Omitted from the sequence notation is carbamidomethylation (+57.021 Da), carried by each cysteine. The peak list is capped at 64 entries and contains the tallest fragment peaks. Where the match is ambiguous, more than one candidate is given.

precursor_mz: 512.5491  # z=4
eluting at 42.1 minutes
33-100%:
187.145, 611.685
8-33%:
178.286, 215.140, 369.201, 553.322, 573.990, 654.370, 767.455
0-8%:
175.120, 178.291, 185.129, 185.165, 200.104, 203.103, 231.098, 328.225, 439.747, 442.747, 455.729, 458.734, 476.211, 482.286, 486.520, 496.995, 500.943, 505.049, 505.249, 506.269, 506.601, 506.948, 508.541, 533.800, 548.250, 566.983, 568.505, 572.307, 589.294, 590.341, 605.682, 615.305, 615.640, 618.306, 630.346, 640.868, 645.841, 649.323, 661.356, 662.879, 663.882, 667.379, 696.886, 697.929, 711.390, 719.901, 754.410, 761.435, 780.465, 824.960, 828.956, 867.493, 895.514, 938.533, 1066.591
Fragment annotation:
y1 175.120
internal-LA 185.129
a2 187.145
internal-AQ 200.104
b2 215.140
b3 328.225
y3 369.201
y8-NH3^2+ 439.747
y4 482.286
y5 553.322
y16^3+ 573.990
y17^3+ 611.685
b12^2+ 640.868
y6 654.370
y13^2+ 696.886
y7 767.455
y15^2+ 824.960
y8 895.514
Possible peptides:
1) TILAQKPELSAQLTAIGHR (99%)
Modifications: none
Molecular formula: C90H155N27O27
Theoretical neutral mass: 2046.1586 Da
Mass error: +4.3 ppm
Source protein: Acetate kinase (ackA, P0A6A5)
Residues: 73-91
Organism: Escherichia coli
Observed mass: 2046.167 Da
Order taken from the database: T1-I2, Q5-K6, P7-A11, G17-H18

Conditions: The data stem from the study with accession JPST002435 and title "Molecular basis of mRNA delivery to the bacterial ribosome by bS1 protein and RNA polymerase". Sample: Escherichia coli. The sample: fraction: peptide SEC fraction 8. Digestion protease: trypsin. Peptides were fragmented with HCD and the spectra were recorded on Orbitrap Fusion Lumos.